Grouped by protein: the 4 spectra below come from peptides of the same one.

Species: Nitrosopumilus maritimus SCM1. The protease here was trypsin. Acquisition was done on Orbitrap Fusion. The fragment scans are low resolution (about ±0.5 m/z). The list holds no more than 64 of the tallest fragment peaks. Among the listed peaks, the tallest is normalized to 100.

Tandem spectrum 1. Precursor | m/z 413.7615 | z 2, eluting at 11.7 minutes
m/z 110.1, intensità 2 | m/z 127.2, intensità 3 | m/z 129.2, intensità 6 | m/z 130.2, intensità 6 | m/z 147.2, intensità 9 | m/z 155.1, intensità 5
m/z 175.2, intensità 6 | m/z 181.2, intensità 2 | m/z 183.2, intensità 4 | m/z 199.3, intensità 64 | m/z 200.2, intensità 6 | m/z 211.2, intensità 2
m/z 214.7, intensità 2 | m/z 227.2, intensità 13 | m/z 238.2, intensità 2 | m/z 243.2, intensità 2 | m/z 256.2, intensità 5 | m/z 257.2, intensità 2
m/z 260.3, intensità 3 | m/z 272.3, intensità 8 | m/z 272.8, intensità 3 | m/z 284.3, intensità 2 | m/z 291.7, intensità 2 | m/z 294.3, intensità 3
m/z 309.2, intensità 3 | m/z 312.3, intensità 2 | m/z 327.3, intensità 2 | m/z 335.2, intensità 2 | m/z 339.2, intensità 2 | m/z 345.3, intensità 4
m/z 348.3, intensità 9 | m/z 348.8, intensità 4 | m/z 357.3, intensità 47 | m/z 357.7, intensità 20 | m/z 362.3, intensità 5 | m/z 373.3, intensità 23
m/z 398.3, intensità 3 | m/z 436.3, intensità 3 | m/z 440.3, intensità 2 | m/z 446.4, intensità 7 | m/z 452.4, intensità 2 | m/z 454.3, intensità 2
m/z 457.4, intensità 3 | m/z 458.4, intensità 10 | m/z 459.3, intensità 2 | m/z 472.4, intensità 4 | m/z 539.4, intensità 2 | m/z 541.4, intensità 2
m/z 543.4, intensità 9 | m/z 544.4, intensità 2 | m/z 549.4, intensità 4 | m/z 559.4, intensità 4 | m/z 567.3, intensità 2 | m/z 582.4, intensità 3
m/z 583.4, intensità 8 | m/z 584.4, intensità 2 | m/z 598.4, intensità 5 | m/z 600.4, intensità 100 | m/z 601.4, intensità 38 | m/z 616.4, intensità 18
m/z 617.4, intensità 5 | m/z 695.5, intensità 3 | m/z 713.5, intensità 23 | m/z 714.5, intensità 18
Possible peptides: {"LIGPTAVR": 0.99}
Peak assignments:
m/z 600.4: y6
m/z 199.3: a2
m/z 357.3: y7^2+
m/z 601.4: y6 13C
m/z 713.5: y7
m/z 227.2: b2
m/z 543.4: y5
m/z 348.3: y7-H2O^2+
m/z 272.3: y5^2+
m/z 583.4: y6-NH3
m/z 446.4: y4
m/z 175.2: y1
m/z 345.3: y3
m/z 695.5: y7-H2O
m/z 582.4: y6-H2O
m/z 544.4: y5 13C
m/z 584.4: y6-NH3 13C

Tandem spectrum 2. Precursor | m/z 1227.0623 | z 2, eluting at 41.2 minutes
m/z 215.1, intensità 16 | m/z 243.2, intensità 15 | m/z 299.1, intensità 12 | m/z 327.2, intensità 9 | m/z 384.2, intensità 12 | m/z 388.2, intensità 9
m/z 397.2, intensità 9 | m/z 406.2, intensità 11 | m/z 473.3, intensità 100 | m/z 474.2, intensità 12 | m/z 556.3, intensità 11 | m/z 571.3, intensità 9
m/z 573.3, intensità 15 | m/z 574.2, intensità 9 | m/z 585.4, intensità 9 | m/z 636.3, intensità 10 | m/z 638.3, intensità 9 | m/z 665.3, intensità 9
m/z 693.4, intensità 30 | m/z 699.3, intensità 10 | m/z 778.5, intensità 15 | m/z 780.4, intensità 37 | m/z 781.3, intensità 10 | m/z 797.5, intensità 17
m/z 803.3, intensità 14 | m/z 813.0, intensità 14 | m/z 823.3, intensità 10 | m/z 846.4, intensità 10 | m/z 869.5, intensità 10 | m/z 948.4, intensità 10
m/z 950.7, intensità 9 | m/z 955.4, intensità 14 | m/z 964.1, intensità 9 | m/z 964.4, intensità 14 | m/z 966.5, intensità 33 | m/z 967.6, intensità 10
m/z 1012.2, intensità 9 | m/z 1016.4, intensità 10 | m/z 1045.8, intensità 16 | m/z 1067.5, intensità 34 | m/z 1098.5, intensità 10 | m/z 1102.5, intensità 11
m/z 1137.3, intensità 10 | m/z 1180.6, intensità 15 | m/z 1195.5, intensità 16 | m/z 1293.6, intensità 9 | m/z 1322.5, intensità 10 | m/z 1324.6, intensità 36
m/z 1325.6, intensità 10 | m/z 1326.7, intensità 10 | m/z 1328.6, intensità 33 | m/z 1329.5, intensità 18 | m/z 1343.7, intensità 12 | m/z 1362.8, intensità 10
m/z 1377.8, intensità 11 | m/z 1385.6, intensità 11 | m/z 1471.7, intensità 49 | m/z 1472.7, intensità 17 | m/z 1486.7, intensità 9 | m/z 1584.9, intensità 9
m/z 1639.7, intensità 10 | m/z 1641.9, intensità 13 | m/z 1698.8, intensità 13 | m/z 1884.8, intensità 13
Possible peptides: {"EIYYGEGGLFEQTWSGYPNSR": 0.99}
Peak assignments:
m/z 473.3: y4
m/z 1471.7: y12
m/z 780.4: y7
m/z 1324.6: y11
m/z 1067.5: y9
m/z 966.5: y8
m/z 693.4: y6
m/z 1472.7: y12 13C
m/z 1195.5: y10
m/z 215.1: a2
m/z 243.2: b2
m/z 964.4: b9-H2O
m/z 1641.9: y14
m/z 1698.8: y15
m/z 1884.8: y17
m/z 474.2: y4 13C
m/z 406.2: b3
m/z 636.3: y5
m/z 1325.6: y11 13C
m/z 948.4: y8-H2O
m/z 869.5: b8
m/z 967.6: y8 13C
m/z 781.3: y7 13C
m/z 388.2: b3-H2O
m/z 1584.9: y13

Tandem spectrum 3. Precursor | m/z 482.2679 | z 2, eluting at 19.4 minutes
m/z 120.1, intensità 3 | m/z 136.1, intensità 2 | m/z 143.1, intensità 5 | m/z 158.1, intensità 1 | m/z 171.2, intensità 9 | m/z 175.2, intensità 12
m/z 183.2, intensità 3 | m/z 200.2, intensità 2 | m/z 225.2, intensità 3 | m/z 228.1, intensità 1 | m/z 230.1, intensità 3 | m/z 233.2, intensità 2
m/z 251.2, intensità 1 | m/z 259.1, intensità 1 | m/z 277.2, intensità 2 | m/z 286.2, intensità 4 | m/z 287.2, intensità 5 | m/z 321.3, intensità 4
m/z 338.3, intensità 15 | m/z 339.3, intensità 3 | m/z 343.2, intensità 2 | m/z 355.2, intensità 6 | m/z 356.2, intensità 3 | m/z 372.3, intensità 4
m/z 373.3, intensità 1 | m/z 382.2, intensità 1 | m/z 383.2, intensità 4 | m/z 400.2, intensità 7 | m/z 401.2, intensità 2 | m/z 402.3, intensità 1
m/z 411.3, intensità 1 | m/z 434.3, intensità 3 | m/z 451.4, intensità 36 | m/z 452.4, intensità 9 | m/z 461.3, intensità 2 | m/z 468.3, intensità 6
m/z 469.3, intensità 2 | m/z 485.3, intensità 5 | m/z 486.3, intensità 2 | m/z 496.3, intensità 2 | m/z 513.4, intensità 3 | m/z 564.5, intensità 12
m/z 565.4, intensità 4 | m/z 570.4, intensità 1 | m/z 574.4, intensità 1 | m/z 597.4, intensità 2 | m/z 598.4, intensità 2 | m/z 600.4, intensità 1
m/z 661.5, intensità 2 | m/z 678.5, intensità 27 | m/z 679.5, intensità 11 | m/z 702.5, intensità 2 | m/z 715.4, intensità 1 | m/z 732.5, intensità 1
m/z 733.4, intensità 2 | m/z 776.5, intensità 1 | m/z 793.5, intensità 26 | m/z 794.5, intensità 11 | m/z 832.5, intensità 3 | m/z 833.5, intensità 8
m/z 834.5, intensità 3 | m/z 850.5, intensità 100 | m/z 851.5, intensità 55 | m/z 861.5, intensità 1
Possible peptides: {"IGDNILYR": 0.99}
Peak assignments:
m/z 850.5: y7
m/z 851.5: y7 13C
m/z 451.4: y3
m/z 678.5: y5
m/z 793.5: y6
m/z 338.3: y2
m/z 175.2: y1
m/z 564.5: y4
m/z 794.5: y6 13C
m/z 679.5: y5 13C
m/z 171.2: b2
m/z 452.4: y3 13C
m/z 833.5: y7-NH3
m/z 400.2: b4
m/z 143.1: a2
m/z 485.3: a5
m/z 286.2: b3
m/z 565.4: y4 13C
m/z 321.3: y2-NH3
m/z 383.2: b4-NH3
m/z 372.3: a4
m/z 834.5: y7-NH3 13C
m/z 513.4: b5
m/z 832.5: y7-H2O
m/z 434.3: y3-NH3
m/z 401.2: b4 13C
m/z 136.1: immonium Y
m/z 661.5: y5-NH3
m/z 496.3: b5-NH3

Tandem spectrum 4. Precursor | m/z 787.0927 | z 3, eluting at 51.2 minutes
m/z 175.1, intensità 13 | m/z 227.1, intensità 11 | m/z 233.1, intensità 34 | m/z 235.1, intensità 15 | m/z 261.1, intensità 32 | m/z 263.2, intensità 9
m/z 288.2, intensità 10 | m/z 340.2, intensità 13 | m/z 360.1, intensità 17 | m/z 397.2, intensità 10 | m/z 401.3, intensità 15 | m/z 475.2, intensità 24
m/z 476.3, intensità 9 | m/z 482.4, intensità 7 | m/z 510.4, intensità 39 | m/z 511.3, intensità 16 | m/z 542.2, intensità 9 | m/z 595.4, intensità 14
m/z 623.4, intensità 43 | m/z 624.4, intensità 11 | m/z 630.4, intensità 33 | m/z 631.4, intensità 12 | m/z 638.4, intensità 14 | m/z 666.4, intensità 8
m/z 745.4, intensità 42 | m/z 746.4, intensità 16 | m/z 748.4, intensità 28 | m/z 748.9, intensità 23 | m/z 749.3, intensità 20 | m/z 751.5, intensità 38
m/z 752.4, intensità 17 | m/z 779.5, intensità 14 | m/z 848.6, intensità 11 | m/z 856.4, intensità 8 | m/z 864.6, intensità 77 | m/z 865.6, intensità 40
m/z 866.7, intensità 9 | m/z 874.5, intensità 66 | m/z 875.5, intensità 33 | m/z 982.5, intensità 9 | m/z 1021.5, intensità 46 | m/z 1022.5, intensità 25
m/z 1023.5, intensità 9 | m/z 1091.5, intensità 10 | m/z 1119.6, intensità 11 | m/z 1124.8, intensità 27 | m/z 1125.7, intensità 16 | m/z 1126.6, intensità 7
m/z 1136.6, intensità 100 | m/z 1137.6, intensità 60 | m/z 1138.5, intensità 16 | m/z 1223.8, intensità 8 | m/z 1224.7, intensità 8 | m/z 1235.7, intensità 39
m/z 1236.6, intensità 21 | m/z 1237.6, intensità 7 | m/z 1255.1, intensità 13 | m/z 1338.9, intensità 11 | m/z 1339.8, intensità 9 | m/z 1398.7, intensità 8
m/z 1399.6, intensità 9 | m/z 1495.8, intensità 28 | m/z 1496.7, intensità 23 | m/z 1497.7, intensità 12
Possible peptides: {"LKPEIGLIPYVDFEDNDILR": 0.99}
Peak assignments:
m/z 1136.6: y9
m/z 864.6: b8
m/z 874.5: y7
m/z 1137.6: y9 13C
m/z 1021.5: y8
m/z 745.4: y6
m/z 1235.7: y10
m/z 751.5: b7
m/z 630.4: y5
m/z 875.5: y7 13C
m/z 748.4: y12^2+
m/z 1495.8: y12
m/z 1124.8: b10
m/z 1022.5: y8 13C
m/z 1496.7: y12 13C
m/z 1236.6: y10 13C
m/z 752.4: b7 13C
m/z 746.4: y6 13C
m/z 1125.7: b10 13C
m/z 401.3: y3
m/z 638.4: b6
m/z 175.1: y1
m/z 631.4: y5 13C
m/z 1119.6: y9-NH3
m/z 1338.9: b12
m/z 288.2: y2
m/z 1339.8: b12 13C
m/z 1223.8: b11
m/z 1224.7: b11 13C
m/z 1398.7: y11

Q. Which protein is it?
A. Uncharacterized protein (Nmar_0067, A9A558).

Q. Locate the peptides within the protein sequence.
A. LKPEIGLIPYVDFEDNDILR (395-414), EIYYGEGGLFEQTWSGYPNSR (474-494), LIGPTAVR (746-753), IGDNILYR (774-781).

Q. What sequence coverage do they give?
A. The covered part amounts to 57 of 953 residues (6%).